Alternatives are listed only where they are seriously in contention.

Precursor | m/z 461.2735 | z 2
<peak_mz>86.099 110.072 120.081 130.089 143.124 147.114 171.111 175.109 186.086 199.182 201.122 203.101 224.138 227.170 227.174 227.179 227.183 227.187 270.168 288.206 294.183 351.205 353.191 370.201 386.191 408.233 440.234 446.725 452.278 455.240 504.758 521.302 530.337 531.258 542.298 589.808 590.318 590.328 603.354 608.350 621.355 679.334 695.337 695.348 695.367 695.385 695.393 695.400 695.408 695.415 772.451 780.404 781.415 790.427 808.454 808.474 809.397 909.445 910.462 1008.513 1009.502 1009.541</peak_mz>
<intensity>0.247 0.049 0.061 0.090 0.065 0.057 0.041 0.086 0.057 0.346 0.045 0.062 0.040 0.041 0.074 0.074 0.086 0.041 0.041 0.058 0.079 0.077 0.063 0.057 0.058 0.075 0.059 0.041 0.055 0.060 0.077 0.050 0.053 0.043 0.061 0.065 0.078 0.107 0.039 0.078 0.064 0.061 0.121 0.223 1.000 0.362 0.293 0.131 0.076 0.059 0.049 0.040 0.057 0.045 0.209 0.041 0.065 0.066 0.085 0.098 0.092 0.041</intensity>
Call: LLSSLGGFK
Confidence: near certain, 99%
Calculated mass: 920.5331 Da; Explained intensity: 40%; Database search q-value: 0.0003; Species: Homo sapiens; Observed mass: 920.532 Da; Stretches of unproven order: L5-G6
Fragment ions: [(86.099, "imm. L/I"), (120.081, "imm. F"), (130.089, "y(1)-NH3"), (147.114, "y(1)"), (199.182, "a(2)"), (227.174, "b(2)"), (294.183, "y(2)"), (351.205, "y(3)"), (521.302, "y(5)"), (590.328, "y(6)-H2O"), (608.350, "y(6)"), (695.367, "y(7)"), (808.454, "y(8)")]

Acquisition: Taxon: Homo sapiens. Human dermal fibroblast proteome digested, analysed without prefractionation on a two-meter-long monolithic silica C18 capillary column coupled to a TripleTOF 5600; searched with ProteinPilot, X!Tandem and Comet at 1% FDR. enzyme=trypsin. Spectrometer: TripleTOF 5600.